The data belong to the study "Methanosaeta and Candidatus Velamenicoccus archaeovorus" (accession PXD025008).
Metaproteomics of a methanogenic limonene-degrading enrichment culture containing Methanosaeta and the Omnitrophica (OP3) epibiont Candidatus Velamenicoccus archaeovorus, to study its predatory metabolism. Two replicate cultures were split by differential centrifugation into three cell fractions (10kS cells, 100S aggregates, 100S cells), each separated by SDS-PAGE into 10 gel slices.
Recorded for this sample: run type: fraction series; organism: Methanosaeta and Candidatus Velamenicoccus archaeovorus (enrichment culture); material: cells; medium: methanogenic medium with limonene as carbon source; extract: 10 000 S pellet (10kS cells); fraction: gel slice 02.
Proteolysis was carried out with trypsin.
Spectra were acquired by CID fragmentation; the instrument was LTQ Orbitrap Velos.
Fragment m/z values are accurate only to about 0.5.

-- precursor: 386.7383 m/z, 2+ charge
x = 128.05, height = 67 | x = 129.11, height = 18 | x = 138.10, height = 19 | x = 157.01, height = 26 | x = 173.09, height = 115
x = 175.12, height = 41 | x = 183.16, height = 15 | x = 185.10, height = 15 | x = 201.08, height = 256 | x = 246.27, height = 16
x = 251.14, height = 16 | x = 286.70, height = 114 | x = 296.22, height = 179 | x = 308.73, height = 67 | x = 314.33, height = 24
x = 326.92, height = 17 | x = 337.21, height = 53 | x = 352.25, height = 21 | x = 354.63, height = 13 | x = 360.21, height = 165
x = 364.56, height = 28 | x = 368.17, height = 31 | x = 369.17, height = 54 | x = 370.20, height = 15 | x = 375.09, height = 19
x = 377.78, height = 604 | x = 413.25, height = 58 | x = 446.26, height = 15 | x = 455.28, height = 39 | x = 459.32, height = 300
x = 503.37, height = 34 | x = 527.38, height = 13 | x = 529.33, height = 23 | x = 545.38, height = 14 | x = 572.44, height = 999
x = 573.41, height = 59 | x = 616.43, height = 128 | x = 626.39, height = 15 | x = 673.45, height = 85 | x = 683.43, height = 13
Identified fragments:
a2: 173.09
y1: 175.12
b2: 201.08
y5++: 286.70
b3-H2O: 296.22
b3: 314.33
y6++: 337.21
y3: 360.21
p-H2O++: 377.78
b4: 413.25
y4: 459.32
b5: 527.38
y5: 572.44
y5 isotope: 573.41
y6: 673.45
First choice: VTLVNAR (confidence 99%)
Chemical formula: C33H61N11O10
Matched intensity: 81%
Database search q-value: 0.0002
Stretches of unproven order: none